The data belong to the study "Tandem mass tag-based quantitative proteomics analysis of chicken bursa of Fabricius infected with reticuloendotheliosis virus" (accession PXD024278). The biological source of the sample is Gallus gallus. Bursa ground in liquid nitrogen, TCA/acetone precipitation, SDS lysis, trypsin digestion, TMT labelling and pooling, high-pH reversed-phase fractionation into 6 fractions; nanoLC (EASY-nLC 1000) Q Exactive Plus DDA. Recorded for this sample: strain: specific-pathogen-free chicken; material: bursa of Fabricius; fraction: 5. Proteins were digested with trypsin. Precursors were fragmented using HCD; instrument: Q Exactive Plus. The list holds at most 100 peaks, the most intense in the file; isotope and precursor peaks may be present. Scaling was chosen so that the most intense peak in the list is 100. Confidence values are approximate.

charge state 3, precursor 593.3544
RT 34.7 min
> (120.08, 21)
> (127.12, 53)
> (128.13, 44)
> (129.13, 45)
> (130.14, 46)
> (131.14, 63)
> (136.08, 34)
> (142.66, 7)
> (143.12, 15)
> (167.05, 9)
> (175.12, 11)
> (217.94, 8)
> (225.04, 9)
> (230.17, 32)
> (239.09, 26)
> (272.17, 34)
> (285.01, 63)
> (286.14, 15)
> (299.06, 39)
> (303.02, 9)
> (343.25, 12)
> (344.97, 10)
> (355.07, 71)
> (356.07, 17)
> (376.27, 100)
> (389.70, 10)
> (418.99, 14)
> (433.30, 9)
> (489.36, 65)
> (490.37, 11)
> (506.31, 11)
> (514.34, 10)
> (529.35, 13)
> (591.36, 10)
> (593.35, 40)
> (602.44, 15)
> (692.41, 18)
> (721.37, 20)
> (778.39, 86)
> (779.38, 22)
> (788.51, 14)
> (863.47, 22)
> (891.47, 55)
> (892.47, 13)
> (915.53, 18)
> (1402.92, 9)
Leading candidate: (tmt)-SQFEGIVADLIK(tmt) 0.99
Elemental formula: C76[13C]8H138N16[15N]2O23
Calculated mass: 1777.0391 Da
Explained intensity: 61%
Cleavages seen: 7 of 11
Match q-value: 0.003
Organism: Gallus gallus
Observed mass: 1777.041 Da
What each peak is: 120.08 imm. F, 127.12 reporter ion, 128.13 reporter ion, 129.13 reporter ion, 130.14 reporter ion, 131.14 reporter ion, 230.17 intact tag, 286.14 int(VAD), 376.27 y1, 489.36 y2, 529.35 y8++, 593.35 precursor+++, 602.44 y3, 721.37 b4, 778.39 b5, 779.38 b5 iso1, 788.51 y5, 863.47 a6, 891.47 b6, 892.47 b6 iso1